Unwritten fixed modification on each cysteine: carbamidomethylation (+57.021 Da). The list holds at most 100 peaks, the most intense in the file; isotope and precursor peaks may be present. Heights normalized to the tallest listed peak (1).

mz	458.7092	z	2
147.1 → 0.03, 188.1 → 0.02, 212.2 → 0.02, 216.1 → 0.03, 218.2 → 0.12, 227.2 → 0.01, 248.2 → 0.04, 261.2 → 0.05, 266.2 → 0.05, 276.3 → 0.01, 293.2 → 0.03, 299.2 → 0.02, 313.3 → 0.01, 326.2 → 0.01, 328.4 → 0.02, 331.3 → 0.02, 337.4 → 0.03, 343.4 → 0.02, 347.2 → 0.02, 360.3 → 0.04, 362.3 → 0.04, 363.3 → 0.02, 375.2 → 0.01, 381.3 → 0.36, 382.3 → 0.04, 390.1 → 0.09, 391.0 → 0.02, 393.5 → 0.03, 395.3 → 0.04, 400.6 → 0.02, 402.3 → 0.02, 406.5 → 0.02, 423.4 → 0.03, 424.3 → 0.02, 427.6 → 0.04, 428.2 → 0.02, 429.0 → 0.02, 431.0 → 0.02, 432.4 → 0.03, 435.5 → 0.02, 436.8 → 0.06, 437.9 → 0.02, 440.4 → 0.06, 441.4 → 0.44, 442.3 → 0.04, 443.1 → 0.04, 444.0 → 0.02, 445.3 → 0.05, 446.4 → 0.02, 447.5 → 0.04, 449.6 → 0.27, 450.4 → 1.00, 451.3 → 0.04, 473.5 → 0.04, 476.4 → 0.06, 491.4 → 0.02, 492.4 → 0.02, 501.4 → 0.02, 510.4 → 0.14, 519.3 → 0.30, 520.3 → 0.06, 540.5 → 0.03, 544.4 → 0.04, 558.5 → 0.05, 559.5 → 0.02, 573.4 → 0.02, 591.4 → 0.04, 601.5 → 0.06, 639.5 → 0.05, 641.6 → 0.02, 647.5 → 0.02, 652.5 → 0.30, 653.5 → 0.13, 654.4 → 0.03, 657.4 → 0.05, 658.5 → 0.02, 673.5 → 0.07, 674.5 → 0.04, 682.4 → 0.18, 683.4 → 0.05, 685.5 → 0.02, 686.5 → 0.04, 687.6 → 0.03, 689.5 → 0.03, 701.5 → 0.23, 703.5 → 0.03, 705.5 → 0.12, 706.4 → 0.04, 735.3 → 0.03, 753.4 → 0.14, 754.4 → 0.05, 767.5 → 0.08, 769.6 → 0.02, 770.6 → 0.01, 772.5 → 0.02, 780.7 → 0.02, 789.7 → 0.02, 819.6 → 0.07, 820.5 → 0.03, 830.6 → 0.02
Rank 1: PNNDEATR
Match probability: 95%
Other candidates: none close
Elemental formula: C35H57N13O16; Monoisotopic mass: 915.4046 Da; Explained intensity: 18%; Protein match: Transketolase (tkt, A0AAE2EHI4); Residues: 344-351; Order taken from the database: A6-R8
Peak identities: [(347.2, "y3"), (423.4, "b4-H2O"), (441.4, "b4"), (442.3, "b4 isotope"), (449.6, "p-H2O²⁺"), (476.4, "y4"), (591.4, "y5"), (705.5, "y6"), (706.4, "y6 isotope"), (819.6, "y7"), (820.5, "y7 isotope")]

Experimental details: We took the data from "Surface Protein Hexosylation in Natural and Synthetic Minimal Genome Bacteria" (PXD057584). The study's record names Mycoplasmoides genitalium G37 and Mycoplasma mycoides subsp. capri str. GM12. Experimental condition: strain: JCVI-Syn3A; material: membrane-enriched cell fraction; genotype: synthetic minimal genome; medium: SP4 medium with 3 mg/mL maltose; time: stationary phase; extract: trypsin/Lys-C digest, C18 cleanup. Protein cleavage by trypsin. Instrument for these spectra: LTQ Orbitrap Velos Pro. Expect fragment mass errors of up to 0.5 m/z.